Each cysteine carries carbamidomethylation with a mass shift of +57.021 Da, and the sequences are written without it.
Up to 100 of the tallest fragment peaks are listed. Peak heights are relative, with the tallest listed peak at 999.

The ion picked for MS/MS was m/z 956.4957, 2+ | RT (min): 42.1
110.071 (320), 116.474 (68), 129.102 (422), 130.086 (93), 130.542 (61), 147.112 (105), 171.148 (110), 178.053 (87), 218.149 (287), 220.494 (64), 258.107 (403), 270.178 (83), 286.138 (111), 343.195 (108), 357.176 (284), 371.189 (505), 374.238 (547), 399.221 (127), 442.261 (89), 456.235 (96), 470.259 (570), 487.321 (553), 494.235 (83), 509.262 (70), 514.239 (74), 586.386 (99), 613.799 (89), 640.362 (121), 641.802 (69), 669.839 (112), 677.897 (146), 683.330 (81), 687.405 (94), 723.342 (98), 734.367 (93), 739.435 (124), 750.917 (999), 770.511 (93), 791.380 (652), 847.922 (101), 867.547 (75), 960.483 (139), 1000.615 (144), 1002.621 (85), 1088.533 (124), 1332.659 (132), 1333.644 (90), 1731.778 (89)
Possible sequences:
- VVSPERYEQHLQDLAK (probable, 90%)
Chemical formula: C84H134N24O27
Theoretical neutral mass: 1910.9850 Da
Precursor mass error: -4.3 ppm
Matched intensity: 38%
Cleavages seen: 7 of 15
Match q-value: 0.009
Organism: Streptomyces coelicolor
Neutral mass: 1910.977 Da
Fragment matches:
mz,ion
110.07,immonium H
129.10,y_1-H2O
130.09,y_1-NH3
147.11,y_1
171.15,a_2
218.15,y_2
357.18,internal LQD
470.26,internal LQDL
494.24,internal HLQD
669.84,b_11++
687.41,y_6
791.38,b_13++
847.92,b_14++
960.48,b_8
1088.53,b_9

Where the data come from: The biological material was derived from Streptomyces coelicolor A3(2). Digestion was done with trypsin. Setup: Q Exactive, HCD.